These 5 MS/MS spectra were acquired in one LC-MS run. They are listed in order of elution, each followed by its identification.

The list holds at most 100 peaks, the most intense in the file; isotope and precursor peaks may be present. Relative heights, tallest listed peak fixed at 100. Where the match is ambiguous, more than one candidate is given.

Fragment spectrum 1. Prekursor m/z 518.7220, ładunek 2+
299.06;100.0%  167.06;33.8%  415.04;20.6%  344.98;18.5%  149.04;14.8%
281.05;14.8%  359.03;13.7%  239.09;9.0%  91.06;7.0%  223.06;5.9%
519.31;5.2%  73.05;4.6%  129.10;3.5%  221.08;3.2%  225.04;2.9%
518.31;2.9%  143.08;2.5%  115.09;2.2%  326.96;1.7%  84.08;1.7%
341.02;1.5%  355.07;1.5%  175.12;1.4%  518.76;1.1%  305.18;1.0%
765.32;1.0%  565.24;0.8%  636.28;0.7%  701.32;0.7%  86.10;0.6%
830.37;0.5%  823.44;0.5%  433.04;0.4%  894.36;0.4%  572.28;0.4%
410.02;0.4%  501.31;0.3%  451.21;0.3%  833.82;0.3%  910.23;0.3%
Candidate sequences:
* AAEEANM(+15.99)ER	very likely, 90%
Fragment ions:
143.08 b2
115.09 a2
175.12 y1
765.32 y6
565.24 y4
636.28 y5
701.32 y6-CH4SO
894.36 y7
572.28 y5-CH4SO

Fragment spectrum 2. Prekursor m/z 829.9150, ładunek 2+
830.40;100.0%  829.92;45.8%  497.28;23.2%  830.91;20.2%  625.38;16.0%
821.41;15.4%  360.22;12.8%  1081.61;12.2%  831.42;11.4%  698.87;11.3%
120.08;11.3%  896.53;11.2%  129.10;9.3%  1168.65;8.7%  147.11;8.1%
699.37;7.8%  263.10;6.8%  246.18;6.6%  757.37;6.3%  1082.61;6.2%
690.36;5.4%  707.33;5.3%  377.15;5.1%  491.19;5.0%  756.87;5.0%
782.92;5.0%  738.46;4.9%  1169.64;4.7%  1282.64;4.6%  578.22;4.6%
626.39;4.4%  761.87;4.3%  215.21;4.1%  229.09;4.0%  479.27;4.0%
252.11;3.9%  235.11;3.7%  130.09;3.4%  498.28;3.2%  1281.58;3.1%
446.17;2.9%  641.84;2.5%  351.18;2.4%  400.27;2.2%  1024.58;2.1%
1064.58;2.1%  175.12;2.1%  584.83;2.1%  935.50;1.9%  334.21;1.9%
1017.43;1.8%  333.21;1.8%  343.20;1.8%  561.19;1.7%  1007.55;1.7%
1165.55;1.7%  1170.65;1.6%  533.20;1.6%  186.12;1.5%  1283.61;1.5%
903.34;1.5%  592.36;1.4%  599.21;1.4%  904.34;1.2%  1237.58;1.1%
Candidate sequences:
* FDNNSGQSAIKHNVK	near certain, 99%
Fragment ions:
829.92 precursor(2+)
497.28 y4
625.38 y5
821.41 precursor-NH3(2+)
360.22 y3
1081.61 y10
698.87 y13(2+)
120.08 F immonium
896.53 y8
129.10 y1-H2O
1168.65 y11
147.11 y1
699.37 y13(2+) 13C
263.10 b2
246.18 y2
757.37 b14(2+) 13C
1082.61 y10 13C
690.36 y13-NH3(2+)
707.33 b13(2+)
377.15 b3
491.19 b4
756.87 b14(2+)
738.46 y6
578.22 b5
626.39 y5 13C
229.09 internal-NN
479.27 y4-H2O
252.11 internal-HN
235.11 a2
130.09 y1-NH3
498.28 y4 13C
641.84 y12(2+)
351.18 internal-HNV
1024.58 y9
1064.58 y10-NH3
584.83 y11(2+)
1017.43 b10-NH3
343.20 y3-NH3
561.19 b5-NH3
1007.55 y9-NH3

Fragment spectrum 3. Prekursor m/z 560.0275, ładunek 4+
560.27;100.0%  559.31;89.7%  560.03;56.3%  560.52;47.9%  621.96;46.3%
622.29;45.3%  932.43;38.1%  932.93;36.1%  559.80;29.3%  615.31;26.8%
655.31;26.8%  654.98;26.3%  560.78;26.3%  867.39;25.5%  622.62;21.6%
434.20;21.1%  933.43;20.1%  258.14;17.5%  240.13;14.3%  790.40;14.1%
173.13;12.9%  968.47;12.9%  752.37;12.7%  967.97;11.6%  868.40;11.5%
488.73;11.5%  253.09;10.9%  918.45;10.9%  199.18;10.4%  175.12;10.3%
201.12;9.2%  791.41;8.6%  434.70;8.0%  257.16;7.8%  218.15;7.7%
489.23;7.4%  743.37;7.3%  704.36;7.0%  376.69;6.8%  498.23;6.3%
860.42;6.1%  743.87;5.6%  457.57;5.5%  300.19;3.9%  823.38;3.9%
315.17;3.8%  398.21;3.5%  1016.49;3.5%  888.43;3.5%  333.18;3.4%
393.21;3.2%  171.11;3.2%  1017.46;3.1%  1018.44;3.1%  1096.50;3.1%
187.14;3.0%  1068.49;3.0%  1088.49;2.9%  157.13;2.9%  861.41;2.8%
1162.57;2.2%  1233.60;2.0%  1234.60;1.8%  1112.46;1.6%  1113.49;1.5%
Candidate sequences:
* REESIHDHAMERPAFGVQK	very likely, 90%
Fragment ions:
560.03 precursor(4+)
621.96 b16(3+)
622.29 b16(3+) 13C
932.43 b16(2+)
932.93 b16(2+) 13C
615.31 b5
655.31 b17(3+) 13C
654.98 b17(3+)
867.39 b7
622.62 b16(3+) 13C2
434.20 b7(2+)
933.43 b16(2+) 13C2
258.14 y2-NH3
173.13 internal-SI-CO
968.47 y17-NH3(2+) 13C
752.37 b6
967.97 y17-NH3(2+)
868.40 b7 13C
253.09 internal-HD
201.12 internal-SI
434.70 b7(2+) 13C
257.16 y2-H2O
743.37 y13(2+)
376.69 b6(2+)
743.87 y13(2+) 13C
457.57 y12(3+)

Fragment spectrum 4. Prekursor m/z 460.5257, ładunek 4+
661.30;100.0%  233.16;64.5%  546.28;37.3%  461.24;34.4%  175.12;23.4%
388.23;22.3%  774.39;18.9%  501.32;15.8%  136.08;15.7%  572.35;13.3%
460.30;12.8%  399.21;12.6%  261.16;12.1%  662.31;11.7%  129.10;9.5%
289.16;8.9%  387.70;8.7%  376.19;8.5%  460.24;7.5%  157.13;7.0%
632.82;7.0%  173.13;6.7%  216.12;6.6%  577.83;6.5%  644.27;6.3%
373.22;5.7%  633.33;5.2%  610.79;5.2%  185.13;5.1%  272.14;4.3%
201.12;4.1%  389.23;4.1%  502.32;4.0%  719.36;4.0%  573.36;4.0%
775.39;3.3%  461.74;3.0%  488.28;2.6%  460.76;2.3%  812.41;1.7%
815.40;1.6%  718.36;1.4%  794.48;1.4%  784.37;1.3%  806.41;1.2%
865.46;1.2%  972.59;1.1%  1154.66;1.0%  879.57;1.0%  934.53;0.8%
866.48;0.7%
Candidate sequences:
* VLRKEPATTSALALVNR	very likely, 90%
Fragment ions:
175.12 y1
388.23 y3
501.32 y4
572.35 y5
289.16 y2
577.83 b11(2+)
272.14 y2-NH3
389.23 y3 13C
502.32 y4 13C
573.36 y5 13C
1154.66 b11
Probably mixed in: FLDFSHR/2 at m/z 461.23, with b2 261.16, b3 376.19, y3 399.21, y4 546.28, y5 661.30, y6 774.39

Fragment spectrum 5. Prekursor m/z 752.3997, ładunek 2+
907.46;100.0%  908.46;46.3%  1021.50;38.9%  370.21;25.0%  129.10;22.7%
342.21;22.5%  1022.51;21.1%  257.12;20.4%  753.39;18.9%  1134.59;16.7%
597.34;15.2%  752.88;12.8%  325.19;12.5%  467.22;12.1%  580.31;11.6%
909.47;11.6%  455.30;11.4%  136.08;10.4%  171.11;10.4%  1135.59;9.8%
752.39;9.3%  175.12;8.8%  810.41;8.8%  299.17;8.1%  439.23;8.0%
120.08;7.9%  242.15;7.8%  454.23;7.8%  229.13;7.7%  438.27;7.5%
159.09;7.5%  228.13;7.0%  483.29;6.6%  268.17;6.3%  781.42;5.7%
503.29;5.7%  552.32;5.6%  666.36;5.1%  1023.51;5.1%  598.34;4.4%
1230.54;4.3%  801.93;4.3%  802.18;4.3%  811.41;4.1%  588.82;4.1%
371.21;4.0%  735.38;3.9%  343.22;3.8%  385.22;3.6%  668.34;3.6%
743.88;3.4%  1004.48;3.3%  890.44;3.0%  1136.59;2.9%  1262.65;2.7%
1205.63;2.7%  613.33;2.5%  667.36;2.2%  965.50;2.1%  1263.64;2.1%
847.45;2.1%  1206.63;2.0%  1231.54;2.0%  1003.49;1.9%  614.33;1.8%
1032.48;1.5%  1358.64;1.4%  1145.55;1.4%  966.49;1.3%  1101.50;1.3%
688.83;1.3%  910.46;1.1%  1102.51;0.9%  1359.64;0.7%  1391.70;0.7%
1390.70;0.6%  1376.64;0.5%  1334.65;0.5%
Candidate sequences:
* QLGAISQGM(+15.99)SVQLR	very likely, 90%
Fragment ions:
1021.50 y9
370.21 b4
342.21 a4
1022.51 y9 13C
1134.59 y10
455.30 a5
1135.59 y10 13C
175.12 y1
299.17 b3
242.15 b2
483.29 b5
552.32 b6-H2O
1023.51 y9 13C2
371.21 b4 13C
343.22 a4 13C
1004.48 y9-NH3
1136.59 y10 13C2
1262.65 y12
1205.63 y11
1263.64 y12 13C
1206.63 y11 13C
1003.49 y9-H2O

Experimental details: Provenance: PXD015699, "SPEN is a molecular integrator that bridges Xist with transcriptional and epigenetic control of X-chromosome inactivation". Sample organism: Mus musculus. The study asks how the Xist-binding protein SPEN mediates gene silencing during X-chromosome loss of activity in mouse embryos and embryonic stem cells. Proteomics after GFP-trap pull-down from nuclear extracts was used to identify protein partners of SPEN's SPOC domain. Recorded for this sample: material: nuclear extract; extract: GFP-trap immunoprecipitate. The digest was prepared with trypsin. Instrument used: Q Exactive HF-X. Fragmentation used: HCD.